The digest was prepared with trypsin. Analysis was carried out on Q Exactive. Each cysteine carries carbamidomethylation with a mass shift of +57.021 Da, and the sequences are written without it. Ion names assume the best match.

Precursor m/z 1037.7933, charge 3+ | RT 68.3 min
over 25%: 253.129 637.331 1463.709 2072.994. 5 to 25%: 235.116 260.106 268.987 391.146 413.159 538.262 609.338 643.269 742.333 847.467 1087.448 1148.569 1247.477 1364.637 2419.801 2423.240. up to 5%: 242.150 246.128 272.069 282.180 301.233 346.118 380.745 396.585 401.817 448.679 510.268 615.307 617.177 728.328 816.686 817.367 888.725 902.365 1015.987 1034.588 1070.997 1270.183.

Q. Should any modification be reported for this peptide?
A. No reportable modification.

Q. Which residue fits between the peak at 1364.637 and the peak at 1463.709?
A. Delta = 99.072; match: valine (V) (residue mass 99.068).

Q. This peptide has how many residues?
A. Residues: 26.

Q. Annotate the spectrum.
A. y2 +PH = 253.129, y3 +C = 413.159, y5 +MV = 643.269, y6 +V = 742.333, y7 +C = 902.365, y9 +GQ = 1087.448, y10 +C = 1247.477, b5 = 538.262, b6 +V = 637.331, b8 +PI = 847.467, b10 +WD = 1148.569, b12 +SE = 1364.637, b13 +V = 1463.709, y2-H2O = 235.116, a5 = 510.268, a6 = 609.338, int IQ = 242.150, int VC = 260.106, int QCG = 346.118, int CVM = 391.146, int PIWDSE = 728.328

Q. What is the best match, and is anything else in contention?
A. {"SIAEHVPIWDSEVCIQCGQCVMVCPH": "99%"}

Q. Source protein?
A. Putative 2-oxoacid-flavodoxin fused oxidoreductase:conserved protein 4Fe-4S cluster binding protein (ydbK, A0A0B7GX55, Treponema phagedenis), residues 683 to 708; it is shared, with other genes numbering 1.

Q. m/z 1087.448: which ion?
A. Ion: y9. m/z: 1087.448. Corresponds to the last 9 residues (GQCVMVCPH), charge 1+.